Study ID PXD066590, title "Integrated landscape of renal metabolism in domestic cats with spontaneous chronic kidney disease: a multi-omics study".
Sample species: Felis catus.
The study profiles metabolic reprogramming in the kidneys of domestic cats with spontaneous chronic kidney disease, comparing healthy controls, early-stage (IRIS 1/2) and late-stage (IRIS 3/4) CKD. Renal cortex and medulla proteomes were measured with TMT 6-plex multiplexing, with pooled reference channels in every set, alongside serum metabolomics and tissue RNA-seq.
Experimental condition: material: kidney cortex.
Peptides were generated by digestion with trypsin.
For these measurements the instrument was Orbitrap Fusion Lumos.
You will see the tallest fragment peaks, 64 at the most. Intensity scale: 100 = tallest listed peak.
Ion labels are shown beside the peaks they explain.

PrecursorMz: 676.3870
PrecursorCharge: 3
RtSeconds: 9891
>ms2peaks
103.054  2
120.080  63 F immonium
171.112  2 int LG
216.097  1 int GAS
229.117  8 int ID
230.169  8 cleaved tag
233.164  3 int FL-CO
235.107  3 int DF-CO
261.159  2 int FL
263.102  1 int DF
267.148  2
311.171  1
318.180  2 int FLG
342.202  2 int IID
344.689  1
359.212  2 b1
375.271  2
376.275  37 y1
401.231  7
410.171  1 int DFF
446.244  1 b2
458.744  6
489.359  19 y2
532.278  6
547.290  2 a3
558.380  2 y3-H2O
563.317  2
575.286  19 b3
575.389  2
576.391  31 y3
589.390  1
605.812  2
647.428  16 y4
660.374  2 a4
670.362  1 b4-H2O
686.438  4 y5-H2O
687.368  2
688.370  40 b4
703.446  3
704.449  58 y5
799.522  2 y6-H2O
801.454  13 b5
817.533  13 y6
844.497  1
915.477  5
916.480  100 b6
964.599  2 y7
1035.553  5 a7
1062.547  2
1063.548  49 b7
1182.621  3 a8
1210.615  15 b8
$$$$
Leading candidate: [TMT6plex]-ESEIIDFFLGASLK[TMT6plex] 0.99
Mods: a TMT 6/10/11-plex tag on the N-terminus and a TMT 6/10/11-plex tag on K14; Calculated monoisotopic mass: 2026.1392 Da; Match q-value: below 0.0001; Protein: Small ribosomal subunit protein uS5 (RPS2, A0ABI7WAC1); Residues: 106-119; Residues the ladder does not order: none